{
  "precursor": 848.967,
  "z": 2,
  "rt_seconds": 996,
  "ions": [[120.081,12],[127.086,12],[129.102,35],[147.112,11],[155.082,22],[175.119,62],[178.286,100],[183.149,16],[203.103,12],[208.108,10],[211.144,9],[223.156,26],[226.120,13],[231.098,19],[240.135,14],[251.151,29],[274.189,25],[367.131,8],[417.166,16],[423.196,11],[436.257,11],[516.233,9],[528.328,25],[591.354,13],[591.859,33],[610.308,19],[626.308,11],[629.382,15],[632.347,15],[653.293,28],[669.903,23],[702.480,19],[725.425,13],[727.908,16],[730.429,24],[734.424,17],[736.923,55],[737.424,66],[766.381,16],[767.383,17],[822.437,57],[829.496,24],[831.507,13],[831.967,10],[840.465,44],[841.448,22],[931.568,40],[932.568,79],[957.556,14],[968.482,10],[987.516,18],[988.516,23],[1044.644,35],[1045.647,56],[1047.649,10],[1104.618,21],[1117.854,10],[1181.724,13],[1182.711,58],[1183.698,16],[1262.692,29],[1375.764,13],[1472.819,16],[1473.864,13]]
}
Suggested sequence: TEEGVHITEALITKR
Confidence: fairly high, 90%
Formula: C73H125N21O25
Theoretical neutral mass: 1695.9155 Da
Share of listed intensity explained: 20%
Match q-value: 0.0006
Protein match: Leucine-rich repeat-containing protein 46 (Lrrc46, Q9DAP0)
Species: Mus musculus
Measured neutral mass: 1695.919 Da
Identified fragments: {"y1": 175.119, "a2": 203.103, "b2": 231.098, "b4": 417.166, "b5": 516.233, "y10(2+)": 591.354, "b6": 653.293, "b7": 766.381, "precursor-NH3(2+)": 840.465, "y8": 931.568, "y9": 1044.644, "y10": 1181.724}
Likely co-fragmented peptide: GPAPLGTFQVTTPQRK/2 at m/z 849.47, with y1 147.112, b2 155.082, b3 226.120, b5 436.257, y4 528.328, y6 730.429, y7 829.496, y8 957.556, y9 1104.618, y11 1262.692

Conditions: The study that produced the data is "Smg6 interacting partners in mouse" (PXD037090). The origin of the sample is Mus musculus. Conditions of this sample: material: chromatoid body from testis; genotype: Smg6 germ-cell conditional knockout (Ngn3-Cre); extract: DDX4 immunoprecipitation (chromatoid body isolation). Proteins were cut into peptides with trypsin. Tandem mass spectra were obtained on LTQ Orbitrap Elite by means of HCD fragmentation.